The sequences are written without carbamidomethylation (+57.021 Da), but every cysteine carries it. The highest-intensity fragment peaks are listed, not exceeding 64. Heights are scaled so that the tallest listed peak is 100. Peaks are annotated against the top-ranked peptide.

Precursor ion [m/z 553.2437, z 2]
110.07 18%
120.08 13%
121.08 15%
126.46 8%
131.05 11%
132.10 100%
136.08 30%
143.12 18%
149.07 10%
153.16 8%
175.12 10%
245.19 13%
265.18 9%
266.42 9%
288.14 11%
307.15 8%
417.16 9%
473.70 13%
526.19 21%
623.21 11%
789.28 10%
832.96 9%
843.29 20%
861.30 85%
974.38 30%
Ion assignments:
y1	132.10
y2	245.19
b5	526.19
b8	861.30
b9	974.38
b6-H2O	623.21
b8-H2O	843.29
imm(H)	110.07
imm(Y)	136.08
Best match: SEGHDDYGLL
Confidence in the match: tentative
Observed mass: 1104.473 Da

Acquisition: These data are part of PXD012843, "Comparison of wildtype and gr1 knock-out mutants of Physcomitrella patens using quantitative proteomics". This sample is of Physcomitrium patens origin. Sample details: material: protonema; treatment: high light; time: 1 h; mixed genotypes: wild type background (plastid roGFP2 sensor line) and gr1 knockout. Proteins were cut into peptides with trypsin. Run on Q Exactive, fragmented with HCD.